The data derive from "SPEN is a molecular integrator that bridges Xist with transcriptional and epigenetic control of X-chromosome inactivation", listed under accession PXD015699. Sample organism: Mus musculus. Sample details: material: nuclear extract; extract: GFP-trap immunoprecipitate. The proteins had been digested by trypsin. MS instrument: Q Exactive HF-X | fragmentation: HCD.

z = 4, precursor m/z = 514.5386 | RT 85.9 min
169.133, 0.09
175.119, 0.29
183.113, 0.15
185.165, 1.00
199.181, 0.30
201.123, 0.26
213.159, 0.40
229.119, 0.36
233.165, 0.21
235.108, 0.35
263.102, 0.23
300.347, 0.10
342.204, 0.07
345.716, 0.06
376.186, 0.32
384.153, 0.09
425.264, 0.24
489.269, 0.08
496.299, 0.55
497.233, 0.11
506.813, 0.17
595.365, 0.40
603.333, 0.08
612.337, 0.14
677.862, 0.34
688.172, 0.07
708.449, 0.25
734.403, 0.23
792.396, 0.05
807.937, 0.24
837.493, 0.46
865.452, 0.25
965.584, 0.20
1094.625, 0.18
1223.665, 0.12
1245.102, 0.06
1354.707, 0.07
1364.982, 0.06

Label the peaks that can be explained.
mz,ion
175.119,y1 +R
425.264,y3 +HL
496.299,y4 +A
595.365,y5 +V
708.449,y6 +L
837.493,y7 +E
965.584,y8 +K
1094.625,y9 +E
1223.665,y10 +E
612.337,y10++
1354.707,y11 +M
677.862,y11++
734.403,y12++ +L
807.937,y13++ +F
865.452,y14++ +D
213.159,b2 +VL
603.333,y10-H2O++
185.165,a2
201.123,LD-CO internal
229.119,LD internal
235.108,DF-CO internal
263.102,DF internal
342.204,LLD internal
376.186,LDF internal
489.269,LLDF internal

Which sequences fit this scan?
1. VLLDFLMEEKELVAHLR 0.99

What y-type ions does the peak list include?
y1, y3, y4, y5, y6, y7, y8, y9, y10, y11, y12, y13 and y14.

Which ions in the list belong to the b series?
b2.